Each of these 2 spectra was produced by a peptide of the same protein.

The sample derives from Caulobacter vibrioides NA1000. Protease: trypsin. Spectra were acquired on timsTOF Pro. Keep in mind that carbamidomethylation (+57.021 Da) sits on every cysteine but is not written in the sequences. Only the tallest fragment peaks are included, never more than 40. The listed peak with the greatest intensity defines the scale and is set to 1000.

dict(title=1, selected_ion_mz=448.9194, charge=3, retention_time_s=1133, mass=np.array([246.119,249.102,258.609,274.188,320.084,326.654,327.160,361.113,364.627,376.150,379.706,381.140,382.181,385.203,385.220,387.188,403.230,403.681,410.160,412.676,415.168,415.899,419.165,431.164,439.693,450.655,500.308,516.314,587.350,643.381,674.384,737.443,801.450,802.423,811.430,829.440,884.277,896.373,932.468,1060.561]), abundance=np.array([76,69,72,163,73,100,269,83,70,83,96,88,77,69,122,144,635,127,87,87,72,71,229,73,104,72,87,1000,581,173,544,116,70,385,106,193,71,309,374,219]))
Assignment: KGVKEESALEVR
Match probability: 99%
Assignments: 274.188 y2; 379.706 b7(2+); 385.220 y3-H2O; 387.188 internal-KEE; 403.230 y3; 516.314 y4; 587.350 y5; 674.384 y6; 801.450 a8; 811.430 b8-H2O; 829.440 b8; 932.468 y8; 1060.561 y9

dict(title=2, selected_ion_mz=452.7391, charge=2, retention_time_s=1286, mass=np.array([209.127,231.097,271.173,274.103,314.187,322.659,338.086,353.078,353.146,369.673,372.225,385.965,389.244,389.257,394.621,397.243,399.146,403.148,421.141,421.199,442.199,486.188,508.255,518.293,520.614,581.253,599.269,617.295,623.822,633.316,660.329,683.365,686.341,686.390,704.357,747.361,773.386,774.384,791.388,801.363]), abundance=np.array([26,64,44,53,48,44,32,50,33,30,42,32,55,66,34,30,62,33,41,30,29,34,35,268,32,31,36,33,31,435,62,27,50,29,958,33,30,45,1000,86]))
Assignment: LSADETLR
Match probability: 99%
Assignments: 231.097 internal-ET; 271.173 y2-NH3; 274.103 internal-SAD; 372.225 y3-NH3; 403.148 internal-SADE; 518.293 y4; 599.269 b6-H2O; 633.316 y5; 686.341 y6-H2O; 704.357 y6; 791.388 y7

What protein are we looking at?
GT1/WbuB-like N-acetyl-L-fucosamine transferase (CCNA_03998, A0A0H3IZA3).

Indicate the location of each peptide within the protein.
KGVKEESALEVR (203-214), LSADETLR (382-389).

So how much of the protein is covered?
20 of 422 residues (5%).